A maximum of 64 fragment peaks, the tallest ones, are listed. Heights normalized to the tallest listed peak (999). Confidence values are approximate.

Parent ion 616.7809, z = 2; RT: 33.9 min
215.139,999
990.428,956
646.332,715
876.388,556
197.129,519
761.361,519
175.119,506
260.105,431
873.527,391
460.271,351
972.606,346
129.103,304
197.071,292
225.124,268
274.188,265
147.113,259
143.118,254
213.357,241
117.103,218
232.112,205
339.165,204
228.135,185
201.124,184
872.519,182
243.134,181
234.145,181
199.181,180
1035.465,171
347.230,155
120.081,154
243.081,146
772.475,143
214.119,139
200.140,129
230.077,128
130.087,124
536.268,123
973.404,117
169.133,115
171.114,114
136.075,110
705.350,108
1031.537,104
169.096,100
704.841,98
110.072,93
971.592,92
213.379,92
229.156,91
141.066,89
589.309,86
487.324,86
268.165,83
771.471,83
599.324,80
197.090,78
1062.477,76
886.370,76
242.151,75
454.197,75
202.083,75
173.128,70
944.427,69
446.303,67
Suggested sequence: ELNDDGEWVR
ID confidence: 99%
Formula: C52H77N15O20
Calculated mass: 1231.5469 Da
Precursor mass error: +0.3 ppm
Backbone bonds with an ion: 8 of 9
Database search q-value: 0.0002
Protein: Enteropeptidase (tmprss15, A0AB32TAA8)
Location: 349-358
Organism: Danio rerio
Neutral mass: 1231.547 Da
Peak identities: y1 175.119 | y2 274.188 | y3 460.271 | y4 589.309 | y5 646.332 | y6 761.361 | y7 876.388 | y8 990.428 | b2 243.134 | y8-17 973.404 | b2-18 225.124 | b3-18 339.165 | b4-18 454.197 | a2 215.139 | internal-LN-28 200.140 | internal-ND-28 202.083 | internal-LN 228.135 | internal-ND 230.077

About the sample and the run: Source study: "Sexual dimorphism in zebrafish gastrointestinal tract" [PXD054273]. Organism: Danio rerio. Experimental condition: material: gastrointestinal tract. Protease used: trypsin. Spectra were acquired by HCD fragmentation; the instrument was Q Exactive HF.